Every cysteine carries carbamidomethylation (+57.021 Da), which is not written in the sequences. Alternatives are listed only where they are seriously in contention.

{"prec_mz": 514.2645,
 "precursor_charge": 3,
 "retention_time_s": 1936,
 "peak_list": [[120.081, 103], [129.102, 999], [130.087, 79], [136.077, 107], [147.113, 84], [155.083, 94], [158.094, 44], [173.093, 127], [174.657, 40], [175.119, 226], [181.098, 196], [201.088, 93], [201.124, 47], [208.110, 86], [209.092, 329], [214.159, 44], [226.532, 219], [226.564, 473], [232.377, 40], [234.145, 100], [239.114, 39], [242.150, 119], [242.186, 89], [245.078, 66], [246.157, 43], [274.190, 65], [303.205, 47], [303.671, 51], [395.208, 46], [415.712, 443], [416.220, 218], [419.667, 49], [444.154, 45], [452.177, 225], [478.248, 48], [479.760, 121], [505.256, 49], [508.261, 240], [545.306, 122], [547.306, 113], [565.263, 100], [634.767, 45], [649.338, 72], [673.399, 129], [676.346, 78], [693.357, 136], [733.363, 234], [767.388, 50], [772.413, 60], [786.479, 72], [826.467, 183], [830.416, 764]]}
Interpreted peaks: y1 (175.119) | y2 (274.190) | y4 (547.306) | y5 (676.346) | y6 (733.363) | y7 (830.416) | y7++ (415.712) | y8++ (479.760) | y1-NH3 (158.094) | y11-H2O++ (649.338) | b2-H2O (208.110) | b2-NH3 (209.092) | b4-H2O (452.177) | b5-H2O (565.263) | b6-H2O (693.357) | parent-H2O+++ (508.261) | int PG (155.083) | int LK (242.186) | int ED (245.078) | int PGEC (444.154)
What it could be:
1. QPEDLKPGECLVR - 0.99
PTMs: only the fixed ones
Calculated monoisotopic mass: 1539.7715 Da
Precursor mass error: +0.1 ppm
Observed mass: 1539.772 Da
Residues the ladder does not order: Q1-L5, C10-L11

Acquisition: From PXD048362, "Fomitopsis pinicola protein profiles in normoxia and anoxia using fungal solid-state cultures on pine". The origin of the sample is Fomitopsis pinicola. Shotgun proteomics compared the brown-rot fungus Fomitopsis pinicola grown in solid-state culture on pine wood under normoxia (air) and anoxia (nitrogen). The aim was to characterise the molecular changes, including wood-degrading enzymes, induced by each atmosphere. Protease for the digest: trypsin. Mass spectrometer used: Orbitrap Exploris 480.